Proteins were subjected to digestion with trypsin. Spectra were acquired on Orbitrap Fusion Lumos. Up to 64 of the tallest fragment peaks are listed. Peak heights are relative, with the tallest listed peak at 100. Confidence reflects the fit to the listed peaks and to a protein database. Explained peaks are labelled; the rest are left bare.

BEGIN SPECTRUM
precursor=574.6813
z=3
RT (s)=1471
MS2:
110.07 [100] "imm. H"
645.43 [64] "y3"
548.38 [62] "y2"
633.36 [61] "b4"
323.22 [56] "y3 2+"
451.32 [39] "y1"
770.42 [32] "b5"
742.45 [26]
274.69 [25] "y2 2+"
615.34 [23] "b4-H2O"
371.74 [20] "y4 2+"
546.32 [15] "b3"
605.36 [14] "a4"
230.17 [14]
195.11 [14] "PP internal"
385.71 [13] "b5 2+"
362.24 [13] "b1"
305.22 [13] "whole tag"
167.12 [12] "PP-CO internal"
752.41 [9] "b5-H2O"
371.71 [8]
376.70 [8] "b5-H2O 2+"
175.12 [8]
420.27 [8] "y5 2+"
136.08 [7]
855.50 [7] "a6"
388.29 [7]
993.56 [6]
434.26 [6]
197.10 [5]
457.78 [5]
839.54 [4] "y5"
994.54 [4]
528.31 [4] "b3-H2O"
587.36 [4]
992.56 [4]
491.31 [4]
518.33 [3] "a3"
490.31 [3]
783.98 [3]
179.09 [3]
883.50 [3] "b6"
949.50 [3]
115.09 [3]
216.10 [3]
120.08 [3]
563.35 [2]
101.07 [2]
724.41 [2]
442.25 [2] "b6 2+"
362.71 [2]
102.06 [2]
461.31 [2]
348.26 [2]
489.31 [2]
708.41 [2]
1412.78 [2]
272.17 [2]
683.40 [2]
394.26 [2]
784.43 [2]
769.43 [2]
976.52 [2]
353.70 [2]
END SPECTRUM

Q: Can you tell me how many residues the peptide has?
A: Its length is 11 residues.

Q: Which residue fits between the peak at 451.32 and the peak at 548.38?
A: Taking the difference yields 97.06, in agreement with proline (P), residue mass 97.05.

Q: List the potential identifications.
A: {"(tmtpro)-GPSSHLPPPPK(tmtpro)": "99%"}

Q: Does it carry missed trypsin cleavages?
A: It has none.

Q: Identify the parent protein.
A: Protein PRRC2C (Prrc2c, Q3TLH4), residues 402 to 412.

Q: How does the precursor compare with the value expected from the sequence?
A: Taking 574.6780 as the calculated m/z, the error equals +5.8 ppm.

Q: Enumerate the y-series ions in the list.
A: y1, y2, y3, y4 and y5.